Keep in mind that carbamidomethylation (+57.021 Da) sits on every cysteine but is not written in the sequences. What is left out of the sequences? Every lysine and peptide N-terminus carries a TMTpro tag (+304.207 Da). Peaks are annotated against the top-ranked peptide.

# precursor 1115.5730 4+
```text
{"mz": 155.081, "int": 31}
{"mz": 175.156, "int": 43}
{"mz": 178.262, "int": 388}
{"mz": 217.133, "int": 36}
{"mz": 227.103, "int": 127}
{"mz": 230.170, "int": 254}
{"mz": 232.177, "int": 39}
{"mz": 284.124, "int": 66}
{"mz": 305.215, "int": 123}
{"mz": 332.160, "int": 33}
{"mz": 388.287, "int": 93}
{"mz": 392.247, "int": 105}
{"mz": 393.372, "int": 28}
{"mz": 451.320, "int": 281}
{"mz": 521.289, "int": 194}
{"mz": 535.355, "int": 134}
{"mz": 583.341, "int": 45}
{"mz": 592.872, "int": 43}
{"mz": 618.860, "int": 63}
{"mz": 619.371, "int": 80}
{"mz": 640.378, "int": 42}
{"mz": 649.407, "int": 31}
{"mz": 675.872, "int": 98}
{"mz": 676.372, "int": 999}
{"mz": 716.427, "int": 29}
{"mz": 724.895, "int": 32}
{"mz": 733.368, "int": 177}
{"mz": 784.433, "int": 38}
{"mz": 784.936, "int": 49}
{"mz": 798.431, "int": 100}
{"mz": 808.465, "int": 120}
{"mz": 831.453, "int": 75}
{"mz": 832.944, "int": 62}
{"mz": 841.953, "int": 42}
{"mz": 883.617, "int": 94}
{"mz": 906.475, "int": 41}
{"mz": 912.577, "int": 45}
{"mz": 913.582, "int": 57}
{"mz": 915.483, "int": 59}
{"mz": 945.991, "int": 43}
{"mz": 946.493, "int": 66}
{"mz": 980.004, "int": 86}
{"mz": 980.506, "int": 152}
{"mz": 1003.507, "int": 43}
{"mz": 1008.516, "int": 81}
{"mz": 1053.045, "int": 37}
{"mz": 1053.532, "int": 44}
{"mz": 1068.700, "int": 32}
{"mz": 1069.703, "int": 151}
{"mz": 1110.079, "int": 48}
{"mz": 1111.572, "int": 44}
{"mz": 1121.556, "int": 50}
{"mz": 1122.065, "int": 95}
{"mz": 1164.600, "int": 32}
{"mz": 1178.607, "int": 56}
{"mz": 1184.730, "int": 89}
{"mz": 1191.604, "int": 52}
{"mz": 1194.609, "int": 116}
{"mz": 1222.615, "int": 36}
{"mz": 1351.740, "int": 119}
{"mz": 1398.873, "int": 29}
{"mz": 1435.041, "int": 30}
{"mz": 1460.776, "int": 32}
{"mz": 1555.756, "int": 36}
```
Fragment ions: [(451.320, "y1"), (883.617, "y2"), (1069.703, "y3"), (535.355, "y3^2"), (1184.730, "y4"), (592.872, "y4^2"), (649.407, "y5^2"), (1398.873, "y6"), (808.465, "y8^2"), (945.991, "y10^2"), (1003.507, "y11^2"), (1053.045, "y12^2"), (1222.615, "y15^2"), (392.247, "b1"), (521.289, "b2"), (733.368, "b4"), (583.341, "b5^2"), (618.860, "b6^2"), (1351.740, "b7"), (676.372, "b7^2"), (724.895, "b8^2"), (798.431, "b9^2"), (841.953, "b10^2"), (915.483, "b11^2"), (980.004, "b12^2"), (1008.516, "b13^2"), (1121.556, "b15^2"), (832.944, "b10-H2O^2"), (906.475, "b11-H2O^2"), (155.081, "int GP"), (227.103, "int EP"), (284.124, "int ADP"), (332.160, "int PFS"), (619.371, "int DKA"), (716.427, "int PDKA"), (831.453, "int PDKAD"), (305.215, "whole tag"), (946.493, "y10^2+i"), (980.506, "b12^2+i"), (1122.065, "b15^2+i")]
Rank 1: SEPDKADPFSFEGPEIVDCDGCTIDWKK, 99%
Mods: only the fixed ones
Explained intensity: 71%
Cleavages seen: 23 of 27
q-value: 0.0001
Protein: Nucleosome assembly protein 1-like 4 (Nap1l4, Q78ZA7)
Position in protein: 229-256
Observed mass: 4458.263 Da
Stretches of unproven order: P3-D4, P14-E15, C19-D20, G21-C22

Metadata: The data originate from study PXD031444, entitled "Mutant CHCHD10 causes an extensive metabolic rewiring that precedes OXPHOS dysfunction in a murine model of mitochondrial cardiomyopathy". Sample organism: Mus musculus. The sample: material: heart. The peptides result from digestion with trypsin. Recorded with HCD fragmentation (instrument: Orbitrap Fusion Lumos).